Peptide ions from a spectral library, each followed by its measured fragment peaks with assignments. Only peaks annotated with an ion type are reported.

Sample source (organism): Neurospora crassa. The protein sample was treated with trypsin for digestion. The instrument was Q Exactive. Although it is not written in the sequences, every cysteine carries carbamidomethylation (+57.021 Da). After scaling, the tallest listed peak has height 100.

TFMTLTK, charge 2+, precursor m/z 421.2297
m_z:221.129 height:100 ion:a2 / m_z:120.081 height:71 ion:immonium F /
m_z:129.103 height:54 ion:y1-18 / m_z:147.113 height:42 ion:y1 /
m_z:248.161 height:34 ion:y2 / m_z:130.087 height:30 ion:y1-17 /
m_z:593.336 height:18 ion:y5 / m_z:462.292 height:13 ion:y4 /
m_z:249.123 height:11 ion:b2 / m_z:104.053 height:11 ion:immonium M /
m_z:361.244 height:11 ion:y3 / m_z:230.151 height:9 ion:y2-18 /
m_z:575.324 height:6 ion:y5-18 / m_z:362.153 height:6 ion:b3-18
Confidence: 0.99

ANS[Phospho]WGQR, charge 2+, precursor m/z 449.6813
m_z:175.119 height:100 ion:y1 / m_z:360.199 height:82 ion:y3 /
m_z:615.299 height:37 ion:y5-98 / m_z:546.276 height:34 ion:y4 /
m_z:158.093 height:29 ion:a2 / m_z:169.061 height:24 ion:b2-17 /
m_z:112.088 height:23 ion:immonium R-17 / m_z:186.088 height:21 ion:b2 /
m_z:255.109 height:16 ion:b3-98 / m_z:303.179 height:15 ion:y2 /
m_z:159.093 height:7 ion:immonium W / m_z:365.178 height:6 ion:y6-98^2+ /
m_z:729.354 height:6 ion:y6-98 / m_z:157.110 height:5 ion:y1-18
Confidence: 0.99

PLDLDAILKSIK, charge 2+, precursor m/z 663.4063
m_z:129.103 height:100 ion:y1-18 / m_z:147.113 height:10 ion:y1 /
m_z:625.318 height:9 ion:b6 / m_z:130.087 height:8 ion:y1-17 /
m_z:183.149 height:8 ion:a2 / m_z:326.172 height:7 ion:b3 /
m_z:260.197 height:6 ion:y2 / m_z:554.280 height:6 ion:b5 /
m_z:211.144 height:4 ion:b2 / m_z:738.410 height:4 ion:b7 /
m_z:536.273 height:3 ion:b5-18 / m_z:439.254 height:3 ion:b4 /
m_z:242.188 height:2 ion:y2-18 / m_z:597.320 height:2 ion:a6
Confidence: 0.85

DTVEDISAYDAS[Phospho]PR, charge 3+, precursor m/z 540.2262
m_z:136.076 height:100 ion:immonium Y / m_z:272.172 height:80 ion:y2 /
m_z:412.231 height:65 ion:y4-98 / m_z:527.258 height:44 ion:y5-98 /
m_z:175.119 height:30 ion:y1 / m_z:298.140 height:27 ion:b3-18 /
m_z:690.321 height:26 ion:y6-98 / m_z:189.087 height:21 ion:a2 /
m_z:344.146 height:20 ion:int. VED / m_z:217.081 height:15 ion:b2 /
m_z:199.071 height:13 ion:b2-18 / m_z:761.363 height:11 ion:y7-98 /
m_z:341.191 height:10 ion:y3-98 / m_z:848.386 height:9 ion:y8-98 /
m_z:445.194 height:9 ion:b4 / m_z:255.147 height:8 ion:y2-17 /
m_z:510.214 height:8 ion:y4 / m_z:625.238 height:7 ion:y5 /
m_z:560.223 height:7 ion:b5
Confidence: 0.99

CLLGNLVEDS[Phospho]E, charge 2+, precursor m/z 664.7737
m_z:246.127 height:100 ion:a2 / m_z:332.109 height:65 ion:y3-98 /
m_z:217.082 height:52 ion:y2-98 / m_z:274.123 height:42 ion:b2 /
m_z:285.155 height:34 ion:int. LGN / m_z:387.207 height:18 ion:b3 /
m_z:102.056 height:15 ion:immonium E / m_z:133.043 height:15 ion:a1 /
m_z:398.242 height:10 ion:int. LLGN / m_z:130.050 height:10 ion:y1-18 /
m_z:654.329 height:10 ion:b6-17 / m_z:541.244 height:9 ion:b5-17 /
m_z:671.356 height:8 ion:b6 / m_z:148.061 height:7 ion:y1 /
m_z:461.153 height:7 ion:y4-98 / m_z:558.269 height:6 ion:b5
Confidence: 0.99